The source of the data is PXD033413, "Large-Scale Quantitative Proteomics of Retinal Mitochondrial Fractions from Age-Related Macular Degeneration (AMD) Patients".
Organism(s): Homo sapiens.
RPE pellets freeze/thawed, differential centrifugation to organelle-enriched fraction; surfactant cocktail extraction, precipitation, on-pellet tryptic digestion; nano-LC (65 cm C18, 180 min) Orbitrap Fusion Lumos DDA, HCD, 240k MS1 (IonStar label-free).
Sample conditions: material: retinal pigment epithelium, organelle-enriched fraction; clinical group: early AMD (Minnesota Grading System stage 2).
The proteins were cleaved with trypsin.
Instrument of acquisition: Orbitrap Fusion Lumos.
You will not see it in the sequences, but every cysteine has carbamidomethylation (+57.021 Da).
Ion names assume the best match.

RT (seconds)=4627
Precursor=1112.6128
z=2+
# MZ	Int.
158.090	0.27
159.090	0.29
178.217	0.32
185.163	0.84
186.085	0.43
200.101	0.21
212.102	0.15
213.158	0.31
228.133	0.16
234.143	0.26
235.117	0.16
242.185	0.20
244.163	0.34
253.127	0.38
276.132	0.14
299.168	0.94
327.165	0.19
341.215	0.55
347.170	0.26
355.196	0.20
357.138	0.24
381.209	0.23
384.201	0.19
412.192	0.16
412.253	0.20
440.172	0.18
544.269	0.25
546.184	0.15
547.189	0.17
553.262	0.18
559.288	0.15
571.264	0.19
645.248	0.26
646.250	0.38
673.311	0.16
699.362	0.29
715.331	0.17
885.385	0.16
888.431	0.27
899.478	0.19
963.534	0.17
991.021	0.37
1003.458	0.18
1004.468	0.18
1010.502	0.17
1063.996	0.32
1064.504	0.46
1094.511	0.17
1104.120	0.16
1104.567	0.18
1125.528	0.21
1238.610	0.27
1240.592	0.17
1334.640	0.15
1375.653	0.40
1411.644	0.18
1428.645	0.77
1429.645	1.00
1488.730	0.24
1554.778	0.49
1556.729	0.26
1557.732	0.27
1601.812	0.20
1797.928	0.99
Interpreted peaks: 244.163 (y2) | 559.288 (y4) | 1010.502 (y8) | 1125.528 (y9) | 1238.610 (y10) | 1375.653 (y11) | 1488.730 (y12) | 1601.812 (y13) | 1797.928 (y15) | 899.478 (y15^2+) | 963.534 (y16^2+) | 186.085 (b2) | 299.168 (b3) | 991.021 (b17^2+) | 355.196 (y3-18) | 158.090 (a2) | 1104.120 (p-17^2+) | 159.090 (immonium W)
Proposed peptides:
* NAIKPVLIHLDNHSLWEPK [99%]
Modified residues: none
Chemical formula: C103H162N28O27
Share of listed intensity explained: 32%
From protein: Protein EFR3 homolog B (EFR3B, Q9Y2G0)
Organism: Homo sapiens
Observed mass: 2223.211 Da